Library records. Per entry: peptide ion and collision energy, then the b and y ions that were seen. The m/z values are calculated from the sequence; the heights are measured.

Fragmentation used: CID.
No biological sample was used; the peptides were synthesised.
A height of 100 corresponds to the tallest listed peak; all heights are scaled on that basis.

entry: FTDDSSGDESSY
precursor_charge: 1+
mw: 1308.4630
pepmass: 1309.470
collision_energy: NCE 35
  479.177:10 b4
  485.188:4 y4
  566.209:13 b5
  600.215:4 y5
  653.241:12 b6
  657.236:12 y6
  710.263:9 b7
  744.268:34 y7
  825.290:61 b8
  831.300:41 y8
  946.327:16 y9
  954.332:100 b9
  1041.364:86 b10
  1061.354:20 y10
  1128.396:94 b11
  1162.402:5 y11

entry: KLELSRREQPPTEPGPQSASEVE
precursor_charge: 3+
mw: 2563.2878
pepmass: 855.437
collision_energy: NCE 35
  463.203:1 y4
  571.345:16 b5
  619.354:1 b10++
  718.404:10 b12++
  782.926:100 b13++
  831.452:4 b14++
  846.384:3 y8
  859.963:3 b15++
  972.518:22 b17++
  1000.458:25 y10
  1016.035:7 b18++
  1051.553:34 b19++
  1095.069:10 b20++
  1097.540:3 y20++
  1162.062:9 y21++
  1209.125:15 b22++
  1218.604:12 y22++
  1424.654:3 y14

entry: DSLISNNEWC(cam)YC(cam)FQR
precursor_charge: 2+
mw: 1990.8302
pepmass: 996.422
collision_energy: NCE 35
  303.178:5 y2
  316.150:9 b3
  429.234:13 b4
  450.246:23 y3
  516.266:5 b5
  610.277:71 y4
  630.309:2 b6
  738.793:2 y10++
  744.352:8 b7
  773.340:68 y5
  782.309:26 y11++
  838.851:34 y12++
  873.395:27 b8
  895.393:22 y13++
  933.371:100 y6
  938.909:4 y14++
  1059.474:18 b9
  1119.450:95 y7
  1219.505:16 b10
  1248.492:32 y8
  1362.535:30 y9
  1382.568:17 b11
  1476.578:28 y10
  1542.599:12 b12
  1563.610:100 y11
  1676.694:4 y12
  1689.667:6 b13
  1817.726:9 b14

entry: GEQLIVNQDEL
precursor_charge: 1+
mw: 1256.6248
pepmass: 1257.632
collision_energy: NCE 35
  428.214:6 b4
  504.230:4 y4
  541.298:27 b5
  618.273:34 y5
  640.366:64 b6
  717.341:49 y6
  754.409:18 b7
  830.425:23 y7
  882.468:42 b8
  943.509:13 y8
  997.495:38 b9
  1071.568:17 y9
  1126.537:100 b10

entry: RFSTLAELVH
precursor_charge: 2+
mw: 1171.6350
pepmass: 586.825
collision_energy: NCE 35
  255.145:8 y2
  284.658:5 y5++
  303.174:6 b5++
  338.692:1 b6++
  368.229:5 y3
  403.214:4 b7++
  459.756:5 b8++
  497.272:3 y4
  509.290:2 b9++
  568.309:11 y5
  605.341:4 b5
  676.378:6 b6
  805.420:27 b7
  918.504:29 b8
  1016.541:2 y9
  1017.573:100 b9

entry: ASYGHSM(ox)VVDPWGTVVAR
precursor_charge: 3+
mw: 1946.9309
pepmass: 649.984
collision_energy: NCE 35
  246.156:2 y2
  345.224:9 y3
  375.647:2 b7++
  394.724:3 y7++
  425.182:10 b8++
  443.251:100 y8++
  444.293:19 y4
  474.716:16 b9++
  500.764:23 y9++
  516.220:8 b5
  532.229:36 b10++
  545.341:15 y5
  550.298:6 y10++
  580.756:6 b11++
  599.833:2 y11++
  602.362:38 y6
  603.252:17 b6
  673.795:27 b12++
  702.306:14 b13++
  716.866:5 y13++
  750.288:3 b7
  752.830:3 b14++
  785.396:1 y14++
  788.441:14 y7
  802.364:8 b15++
  813.906:2 y15++
  849.356:16 b8
  851.898:7 b16++
  885.494:32 y8
  887.417:9 b17++
  895.438:4 y16++
  938.954:5 y17++
  948.424:23 b9
  1000.521:25 y9
  1063.451:46 b10

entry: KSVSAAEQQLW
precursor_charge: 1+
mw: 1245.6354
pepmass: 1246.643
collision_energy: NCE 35
  473.272:4 b5
  544.309:5 b6
  574.298:2 y4
  673.352:15 b7
  801.410:15 b8
  929.469:27 b9
  932.447:2 y8
  1042.553:100 b10
  1118.548:2 y10

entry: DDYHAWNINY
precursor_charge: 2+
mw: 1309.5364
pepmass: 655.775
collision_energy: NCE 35
  296.124:36 y2
  394.124:1 b3
  409.208:6 y3
  451.675:2 b7++
  508.217:22 b8++
  523.251:16 y4
  531.183:5 b4
  540.749:3 y8++
  565.239:49 b9++
  598.262:5 y9++
  602.221:8 b5
  709.330:4 y5
  780.367:3 y6
  788.300:30 b6
  902.343:26 b7
  917.426:2 y7
  1015.427:100 b8
  1080.490:2 y8
  1129.470:25 b9

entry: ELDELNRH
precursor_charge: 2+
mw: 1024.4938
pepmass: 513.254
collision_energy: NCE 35
  156.077:76 y1
  243.134:24 b2
  270.156:10 y4++
  312.178:24 y2
  334.677:24 y5++
  358.161:38 b3
  392.191:76 y6++
  426.221:81 y3
  435.719:5 b7++
  448.733:48 y7++
  487.203:24 b4
  539.305:52 y4
  600.288:10 b5
  668.347:48 y5
  714.330:5 b6
  783.374:100 y6
  870.432:76 b7